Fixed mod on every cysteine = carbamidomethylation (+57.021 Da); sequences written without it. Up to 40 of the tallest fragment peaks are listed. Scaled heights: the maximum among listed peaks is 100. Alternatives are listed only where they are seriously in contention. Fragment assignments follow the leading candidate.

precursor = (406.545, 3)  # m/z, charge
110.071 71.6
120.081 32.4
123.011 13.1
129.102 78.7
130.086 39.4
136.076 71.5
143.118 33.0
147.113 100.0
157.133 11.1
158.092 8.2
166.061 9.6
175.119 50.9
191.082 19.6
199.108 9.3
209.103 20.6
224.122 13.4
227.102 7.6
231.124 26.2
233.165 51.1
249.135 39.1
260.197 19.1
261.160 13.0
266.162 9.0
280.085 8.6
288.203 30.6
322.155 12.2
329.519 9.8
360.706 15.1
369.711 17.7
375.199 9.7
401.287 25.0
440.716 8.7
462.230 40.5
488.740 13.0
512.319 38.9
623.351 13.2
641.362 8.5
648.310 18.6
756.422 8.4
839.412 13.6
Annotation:
y1 +K: 147.113
y2 +L: 260.197
y7: 839.412
y8^2 +H: 488.740
y1-H2O: 129.102
y1-NH3: 130.086
a2: 143.118
H immonium: 110.071
Y immonium: 136.076
Call: AVAHEAYDTLK - 90%
Modified residues: none; Formula: C54H84N14O18; Calculated monoisotopic mass: 1216.6088 Da; Share of listed intensity explained: 42%; Backbone bonds with an ion: 4 of 10; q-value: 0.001; Order not shown by the fragments: A1-A3, E5-T9

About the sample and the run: enzyme=trypsin. Data were collected with HCD fragmentation on Orbitrap Exploris 480.